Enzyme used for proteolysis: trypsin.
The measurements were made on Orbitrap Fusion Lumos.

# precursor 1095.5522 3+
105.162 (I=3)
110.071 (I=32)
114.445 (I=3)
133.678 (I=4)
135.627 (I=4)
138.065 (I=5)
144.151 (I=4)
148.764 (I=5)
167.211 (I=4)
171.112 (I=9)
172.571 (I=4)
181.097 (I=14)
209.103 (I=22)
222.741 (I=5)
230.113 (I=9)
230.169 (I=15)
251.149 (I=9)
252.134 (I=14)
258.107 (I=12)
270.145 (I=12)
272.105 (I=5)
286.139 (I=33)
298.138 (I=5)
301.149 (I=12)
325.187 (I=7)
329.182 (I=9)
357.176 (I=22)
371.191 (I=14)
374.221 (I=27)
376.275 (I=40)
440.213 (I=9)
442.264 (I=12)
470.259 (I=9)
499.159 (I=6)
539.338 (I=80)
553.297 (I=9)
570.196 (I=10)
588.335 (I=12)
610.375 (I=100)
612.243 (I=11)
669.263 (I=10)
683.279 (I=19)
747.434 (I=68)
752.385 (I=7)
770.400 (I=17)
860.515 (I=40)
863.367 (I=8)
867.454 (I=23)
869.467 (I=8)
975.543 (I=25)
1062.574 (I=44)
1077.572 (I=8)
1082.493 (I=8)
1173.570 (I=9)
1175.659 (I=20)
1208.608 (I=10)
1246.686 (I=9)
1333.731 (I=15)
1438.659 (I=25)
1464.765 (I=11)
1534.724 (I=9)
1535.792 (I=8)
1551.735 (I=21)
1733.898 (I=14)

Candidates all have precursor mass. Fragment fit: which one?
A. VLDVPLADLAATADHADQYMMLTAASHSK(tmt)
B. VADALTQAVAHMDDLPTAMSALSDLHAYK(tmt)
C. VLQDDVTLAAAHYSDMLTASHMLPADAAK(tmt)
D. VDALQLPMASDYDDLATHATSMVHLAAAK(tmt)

It's B: VADALTQAVAHMDDLPTAMSALSDLHAYK(tmt).

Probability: 0.99
Peak assignments: imm. H (110.07); b2 (171.11); internal AH (209.10); internal TQ (230.11); cleaved tag (230.17); internal LH (251.15); internal PTA-H2O (252.13); internal ADA (258.11); internal PTA (270.15); b3 (286.14); internal TQA (301.15); a4 (329.18); b4 (357.18); internal ADAL (371.19); y4²⁺ (374.22); y1 (376.28); a5 (442.26); b5 (470.26); internal HMDD (499.16); y2 (539.34); b6-H2O (553.30); y8²⁺ (588.34); y3 (610.38); y4 (747.43); b8-H2O (752.39); b8 (770.40); y5 (860.52); y14²⁺ (867.45); b9 (869.47); y6 (975.54); y7 (1062.57); b11 (1077.57); y8 (1175.66); b12 (1208.61); y9 (1246.69); y10 (1333.73); b14 (1438.66); y11 (1464.77); b15-NH3 (1534.72); y12 (1535.79); b15 (1551.74); y14 (1733.90)